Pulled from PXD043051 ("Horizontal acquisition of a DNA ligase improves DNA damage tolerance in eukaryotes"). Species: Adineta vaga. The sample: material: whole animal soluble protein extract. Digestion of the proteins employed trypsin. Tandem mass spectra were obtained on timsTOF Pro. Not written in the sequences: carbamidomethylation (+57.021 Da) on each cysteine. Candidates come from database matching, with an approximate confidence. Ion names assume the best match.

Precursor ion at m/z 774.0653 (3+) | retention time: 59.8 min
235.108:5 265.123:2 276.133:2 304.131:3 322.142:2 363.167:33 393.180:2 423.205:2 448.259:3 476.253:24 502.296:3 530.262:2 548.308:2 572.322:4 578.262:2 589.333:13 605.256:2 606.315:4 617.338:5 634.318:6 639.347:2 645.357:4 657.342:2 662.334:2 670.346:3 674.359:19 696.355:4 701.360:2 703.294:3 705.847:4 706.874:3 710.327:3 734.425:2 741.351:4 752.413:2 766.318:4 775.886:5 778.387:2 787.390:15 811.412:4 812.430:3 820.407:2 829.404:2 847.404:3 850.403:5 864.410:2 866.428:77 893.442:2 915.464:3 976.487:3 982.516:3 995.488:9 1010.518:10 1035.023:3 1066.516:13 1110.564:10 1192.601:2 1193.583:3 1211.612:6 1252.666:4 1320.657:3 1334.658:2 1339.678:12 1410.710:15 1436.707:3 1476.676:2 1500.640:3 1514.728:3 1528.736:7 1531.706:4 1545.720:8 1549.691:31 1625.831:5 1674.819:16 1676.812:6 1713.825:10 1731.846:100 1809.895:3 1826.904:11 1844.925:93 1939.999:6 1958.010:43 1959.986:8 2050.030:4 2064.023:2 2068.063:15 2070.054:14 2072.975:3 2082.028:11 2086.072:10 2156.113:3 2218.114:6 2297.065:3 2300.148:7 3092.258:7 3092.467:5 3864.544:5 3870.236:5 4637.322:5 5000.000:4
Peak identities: y16 = 1731.846 | y17 = 1844.925 | y16(2+) = 866.428 | y18 = 1958.010 | b3 = 363.167 | b4 = 476.253 | y6 = 674.359 | y15 = 1674.819 | y13 = 1410.710 | y19-H2O = 2068.063 | y14(2+) = 787.390 | b5 = 589.333 | y17-H2O = 1826.904 | y19 = 2086.072 | y16-H2O = 1713.825 | y10 = 1110.564 | y18-H2O = 1939.999 | y11 = 1211.612 | b2 = 235.108 | y5 = 617.338 | y7 = 811.412 | y11(2+) = 606.315 | y12(2+) = 670.346 | b11-NH3 = 1193.583 | int. GTY-H2O = 304.131 | a4 = 448.259 | y19-NH3(2+) = 1035.023 | int. FQ = 276.133 | int. GTY = 322.142 | int. GTYA = 393.180 | y6-NH3 = 657.342 | b8-NH3 = 893.442 | y14-H2O(2+) = 778.387 | y15-NH3(2+) = 829.404 | b11-H2O = 1192.601
Peptide candidates:
- SFQIIGTYAQTELGHGSNLQR 0.99
Modified residues: none
Formula: C101H158N30O33
Precursor error: +5.7 ppm
Bonds covered: 13 of 20
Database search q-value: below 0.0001
Measured neutral mass: 2319.174 Da
Order not shown by the fragments: S1-F2, E12-G14, S17-R21